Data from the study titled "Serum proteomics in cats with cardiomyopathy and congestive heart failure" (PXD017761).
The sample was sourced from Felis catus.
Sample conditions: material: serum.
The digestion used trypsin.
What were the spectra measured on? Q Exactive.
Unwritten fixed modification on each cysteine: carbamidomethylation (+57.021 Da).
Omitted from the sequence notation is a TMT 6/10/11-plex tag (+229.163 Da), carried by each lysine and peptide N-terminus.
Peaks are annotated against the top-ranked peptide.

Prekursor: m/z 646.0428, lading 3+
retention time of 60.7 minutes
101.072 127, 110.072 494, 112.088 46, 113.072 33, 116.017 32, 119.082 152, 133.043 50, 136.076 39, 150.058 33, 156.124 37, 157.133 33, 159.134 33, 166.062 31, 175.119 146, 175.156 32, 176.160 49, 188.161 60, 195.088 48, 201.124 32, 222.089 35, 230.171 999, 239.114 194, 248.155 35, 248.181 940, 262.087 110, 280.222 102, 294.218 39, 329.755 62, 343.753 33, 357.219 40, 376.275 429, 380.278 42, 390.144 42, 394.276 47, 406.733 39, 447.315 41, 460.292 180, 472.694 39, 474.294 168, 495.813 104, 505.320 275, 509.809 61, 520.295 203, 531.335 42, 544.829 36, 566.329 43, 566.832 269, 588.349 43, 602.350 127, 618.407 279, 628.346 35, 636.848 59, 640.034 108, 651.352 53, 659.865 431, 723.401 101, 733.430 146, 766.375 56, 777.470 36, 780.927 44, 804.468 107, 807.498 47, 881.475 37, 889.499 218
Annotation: {"y1": 376.275, "y2": 505.320, "y3": 618.407, "y4": 733.430, "y5": 804.468, "b1²⁺": 294.218, "b2²⁺": 343.753, "b3²⁺": 394.276, "b4²⁺": 474.294, "b5²⁺": 509.809, "b6²⁺": 566.832, "b7²⁺": 602.350, "b8²⁺": 659.865, "b10²⁺": 780.927, "b8-NH3²⁺": 651.352, "precursor-H2O³⁺": 640.034, "imm. C(cam)": 133.043, "intact tag": 230.171}
Candidates: {"KVTCANADLEK": 0.99}
Formula: C75[13C]12H149N18[15N]3O25S
Monoisotopic mass: 1935.1068 Da
Precursor error: -0.1 ppm
Matched intensity: 45%
Backbone bonds with an ion: 10 of 10
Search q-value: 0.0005
Precursor neutral mass: 1935.107 Da